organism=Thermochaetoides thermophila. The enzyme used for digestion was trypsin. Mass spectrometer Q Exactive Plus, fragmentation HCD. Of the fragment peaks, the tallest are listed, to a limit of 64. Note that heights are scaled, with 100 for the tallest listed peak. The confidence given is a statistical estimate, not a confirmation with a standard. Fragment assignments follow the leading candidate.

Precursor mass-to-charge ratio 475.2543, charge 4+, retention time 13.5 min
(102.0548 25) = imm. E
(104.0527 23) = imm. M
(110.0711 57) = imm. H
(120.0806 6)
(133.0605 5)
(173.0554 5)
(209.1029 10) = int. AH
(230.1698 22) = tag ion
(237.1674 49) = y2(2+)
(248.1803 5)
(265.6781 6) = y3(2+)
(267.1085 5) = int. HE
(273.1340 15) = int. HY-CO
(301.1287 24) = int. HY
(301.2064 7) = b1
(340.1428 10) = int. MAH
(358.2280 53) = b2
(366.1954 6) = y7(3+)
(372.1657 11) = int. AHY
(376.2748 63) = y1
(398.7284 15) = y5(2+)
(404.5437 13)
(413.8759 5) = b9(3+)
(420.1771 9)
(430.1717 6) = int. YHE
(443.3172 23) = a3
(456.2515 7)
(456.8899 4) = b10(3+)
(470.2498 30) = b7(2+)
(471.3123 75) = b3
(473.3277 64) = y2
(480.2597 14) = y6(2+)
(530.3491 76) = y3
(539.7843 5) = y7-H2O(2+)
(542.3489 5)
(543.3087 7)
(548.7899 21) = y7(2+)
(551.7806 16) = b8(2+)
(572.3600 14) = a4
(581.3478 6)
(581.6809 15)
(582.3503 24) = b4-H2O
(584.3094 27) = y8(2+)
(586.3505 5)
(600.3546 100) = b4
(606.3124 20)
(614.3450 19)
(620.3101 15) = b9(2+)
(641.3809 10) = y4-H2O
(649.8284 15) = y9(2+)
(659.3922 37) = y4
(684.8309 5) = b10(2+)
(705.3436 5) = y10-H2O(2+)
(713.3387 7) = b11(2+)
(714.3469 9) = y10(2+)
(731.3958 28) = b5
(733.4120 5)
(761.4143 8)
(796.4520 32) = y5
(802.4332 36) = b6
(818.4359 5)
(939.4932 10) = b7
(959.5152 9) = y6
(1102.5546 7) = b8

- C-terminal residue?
  The residue is lysine (K).

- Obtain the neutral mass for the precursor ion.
  That works out to 1896.988 Da: (m/z − 1.00728) × 4.

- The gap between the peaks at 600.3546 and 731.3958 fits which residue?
  They sit 131.0412 apart, and that matches methionine (M) (residue mass 131.0405).

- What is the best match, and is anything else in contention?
  (+229.16)-AGLEMAHYHEGPK(+229.16), confident

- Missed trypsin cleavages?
  No missed cleavages.